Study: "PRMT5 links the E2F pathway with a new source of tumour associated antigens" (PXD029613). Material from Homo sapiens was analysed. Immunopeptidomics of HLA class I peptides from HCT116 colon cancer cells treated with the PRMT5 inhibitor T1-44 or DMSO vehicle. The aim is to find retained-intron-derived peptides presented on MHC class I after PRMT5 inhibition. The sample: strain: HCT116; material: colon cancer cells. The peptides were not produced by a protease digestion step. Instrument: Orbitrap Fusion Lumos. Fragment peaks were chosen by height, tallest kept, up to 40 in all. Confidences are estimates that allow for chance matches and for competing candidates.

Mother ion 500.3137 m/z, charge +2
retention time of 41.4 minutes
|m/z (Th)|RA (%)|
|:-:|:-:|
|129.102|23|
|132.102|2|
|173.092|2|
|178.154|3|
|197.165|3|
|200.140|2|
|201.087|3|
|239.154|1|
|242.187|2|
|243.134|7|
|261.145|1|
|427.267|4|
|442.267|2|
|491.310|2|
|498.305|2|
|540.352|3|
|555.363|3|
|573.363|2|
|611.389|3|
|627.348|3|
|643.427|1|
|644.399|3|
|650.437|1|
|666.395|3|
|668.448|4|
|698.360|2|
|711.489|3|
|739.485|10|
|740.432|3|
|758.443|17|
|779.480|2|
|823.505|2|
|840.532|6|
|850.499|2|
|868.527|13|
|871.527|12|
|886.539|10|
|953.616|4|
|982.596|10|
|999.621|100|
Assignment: KLNAKLAEL
Posterior probability: 0.99
Other candidates: none in contention
Calculated monoisotopic mass: 998.6124 Da; Explained intensity: 70%; Cleavages seen: 8 of 8; Precursor neutral mass: 998.613 Da; Order not shown by the fragments: none
Fragment annotation:
- y1+, 132.102
- b2+, 242.187
- y2-H2O+, 243.134
- y2+, 261.145
- b4+, 427.267
- KLAE internal, 442.267
- precursor-H2O++, 491.310
- b5+, 555.363
- y5+, 573.363
- y6+, 644.399
- b6-H2O+, 650.437
- b6+, 668.448
- a7+, 711.489
- b7+, 739.485
- y7-H2O+, 740.432
- y7+, 758.443
- a8+, 840.532
- b8+, 868.527
- y8+, 871.527
- precursor+, 999.621